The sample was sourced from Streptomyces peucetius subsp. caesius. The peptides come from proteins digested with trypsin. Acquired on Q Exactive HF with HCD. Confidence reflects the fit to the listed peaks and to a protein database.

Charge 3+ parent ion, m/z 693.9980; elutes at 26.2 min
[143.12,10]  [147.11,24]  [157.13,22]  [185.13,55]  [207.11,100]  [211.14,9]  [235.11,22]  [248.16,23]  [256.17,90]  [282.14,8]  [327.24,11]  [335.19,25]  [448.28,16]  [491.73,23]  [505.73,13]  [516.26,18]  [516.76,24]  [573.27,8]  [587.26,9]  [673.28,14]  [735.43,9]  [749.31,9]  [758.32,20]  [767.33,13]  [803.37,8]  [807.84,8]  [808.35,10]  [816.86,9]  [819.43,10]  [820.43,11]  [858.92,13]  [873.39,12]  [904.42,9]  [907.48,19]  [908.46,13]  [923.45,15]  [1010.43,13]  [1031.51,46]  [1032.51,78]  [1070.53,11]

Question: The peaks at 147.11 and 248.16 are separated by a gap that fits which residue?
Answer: Gap of 101.05 observed, consistent with residue mass 101.05 for threonine (T).

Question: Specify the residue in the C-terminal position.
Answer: Lysine, written K.

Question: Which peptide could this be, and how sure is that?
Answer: SFESHREHYGDTSVLSTK (0.99)

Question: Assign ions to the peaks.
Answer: y1 (147.11), y2 (248.16), y3 (335.19), y4 (448.28), y7 (735.43), y9 (907.48), y10 (1070.53), y15 2+ (858.92), y16 2+ (923.45), b2 (235.11), b7 (873.39), b8 2+ (505.73), b9 2+ (587.26), b11 2+ (673.28), b13 2+ (767.33), b14 2+ (816.86), b13-H2O 2+ (758.32), b14-H2O 2+ (807.84), b14-NH3 2+ (808.35), a2 (207.11)

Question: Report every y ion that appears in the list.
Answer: y1, y2, y3, y4, y7, y9, y10, y15 and y16.